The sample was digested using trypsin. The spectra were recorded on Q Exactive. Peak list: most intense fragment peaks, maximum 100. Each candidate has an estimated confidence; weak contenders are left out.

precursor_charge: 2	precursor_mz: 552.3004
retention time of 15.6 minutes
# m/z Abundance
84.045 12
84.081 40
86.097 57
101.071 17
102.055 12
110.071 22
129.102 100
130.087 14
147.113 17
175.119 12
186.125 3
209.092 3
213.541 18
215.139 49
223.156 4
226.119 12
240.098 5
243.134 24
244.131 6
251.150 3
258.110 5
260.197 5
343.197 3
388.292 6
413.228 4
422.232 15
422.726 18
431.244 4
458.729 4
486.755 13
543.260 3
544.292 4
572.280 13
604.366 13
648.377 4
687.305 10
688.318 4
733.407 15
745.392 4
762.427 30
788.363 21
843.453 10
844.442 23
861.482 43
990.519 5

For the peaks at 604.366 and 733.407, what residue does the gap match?
A gap of 129.041 fits glutamate (E), residue mass 129.043.

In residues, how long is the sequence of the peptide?
Peptide length = 9 residues.

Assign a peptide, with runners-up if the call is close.
LEQESEKLK
How sure: 99%

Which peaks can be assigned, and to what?
147.113 y1 +K
260.197 y2 +L
388.292 y3 +K
604.366 y5 +SE
733.407 y6 +E
861.482 y7 +Q
431.244 y7(2+)
990.519 y8 +E
243.134 b2 +LE
129.102 y1-H2O
130.087 y1-NH3
843.453 y7-H2O
844.442 y7-NH3
422.232 y7-H2O(2+)
422.726 y7-NH3(2+)
486.755 y8-H2O(2+)
215.139 a2
343.197 a3
240.098 int. EQ-H2O
258.110 int. EQ
84.045 Imm-E-H2O
84.081 Imm-K-NH3
86.097 Imm-L/I
101.071 Imm-Q
102.055 Imm-E